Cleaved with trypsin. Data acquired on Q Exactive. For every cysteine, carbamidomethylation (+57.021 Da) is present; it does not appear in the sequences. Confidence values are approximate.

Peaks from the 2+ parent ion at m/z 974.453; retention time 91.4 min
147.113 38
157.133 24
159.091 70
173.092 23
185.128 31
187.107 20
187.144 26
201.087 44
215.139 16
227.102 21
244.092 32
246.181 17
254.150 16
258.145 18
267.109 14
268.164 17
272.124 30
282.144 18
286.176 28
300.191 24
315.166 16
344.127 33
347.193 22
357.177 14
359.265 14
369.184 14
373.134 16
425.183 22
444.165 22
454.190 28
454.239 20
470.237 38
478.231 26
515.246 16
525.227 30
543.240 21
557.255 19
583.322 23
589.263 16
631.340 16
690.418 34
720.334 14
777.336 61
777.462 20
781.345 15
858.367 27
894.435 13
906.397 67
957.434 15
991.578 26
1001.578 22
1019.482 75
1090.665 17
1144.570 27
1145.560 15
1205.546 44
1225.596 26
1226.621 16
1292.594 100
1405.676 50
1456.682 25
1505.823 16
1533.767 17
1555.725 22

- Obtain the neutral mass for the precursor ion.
  Multiplying (m/z − 1.00728) by 2 gives a neutral mass of 1946.891 Da.

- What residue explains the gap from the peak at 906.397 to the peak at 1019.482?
  Gap: 113.085 | Match: leucine or isoleucine (L/I) | Residue mass: 113.084

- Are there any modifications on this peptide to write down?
  No reportable modification.

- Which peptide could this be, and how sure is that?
  EAVDGALSWLEGNQMAEK, probability 90%

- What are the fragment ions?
  147.113 → y1
157.133 → int. AL-CO
159.091 → imm(W)
173.092 → a2
185.128 → int. AL
201.087 → b2
244.092 → int. DGA
258.145 → y2-H2O
272.124 → int. VDG
282.144 → b3-H2O
347.193 → y3
357.177 → int. DGAL
454.190 → b5-H2O
478.231 → y4
515.246 → a6
525.227 → b6-H2O
543.240 → b6
589.263 → y5-NH3
720.334 → y6
906.397 → y8
1019.482 → y9
1292.594 → y11
1405.676 → y12